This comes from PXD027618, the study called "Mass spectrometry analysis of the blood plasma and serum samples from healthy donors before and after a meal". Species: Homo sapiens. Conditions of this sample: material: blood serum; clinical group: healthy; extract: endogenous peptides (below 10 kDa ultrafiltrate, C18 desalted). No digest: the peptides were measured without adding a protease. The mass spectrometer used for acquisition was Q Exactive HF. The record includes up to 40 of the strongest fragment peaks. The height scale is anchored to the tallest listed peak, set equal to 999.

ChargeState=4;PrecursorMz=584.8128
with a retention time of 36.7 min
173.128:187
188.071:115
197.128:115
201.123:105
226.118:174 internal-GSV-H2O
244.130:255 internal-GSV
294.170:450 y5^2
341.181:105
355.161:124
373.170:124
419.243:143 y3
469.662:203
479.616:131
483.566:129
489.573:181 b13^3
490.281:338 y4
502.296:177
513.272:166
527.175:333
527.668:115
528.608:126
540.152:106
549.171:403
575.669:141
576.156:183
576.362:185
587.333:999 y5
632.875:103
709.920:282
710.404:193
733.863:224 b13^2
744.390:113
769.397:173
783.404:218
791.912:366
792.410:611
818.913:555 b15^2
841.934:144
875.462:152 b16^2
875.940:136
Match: [Gln->pyro-Glu]-QQYNRVGKVEHGSVALPAIMR
Confidence: 90%
Modifications: cyclisation to pyroglutamate on the N-terminus; Formula: C102H166N32O29S; Calculated monoisotopic mass: 2335.2219 Da; Error: +0.1 ppm; Bond coverage: 5 of 20; Protein's organism: Homo sapiens; Precursor neutral mass: 2335.222 Da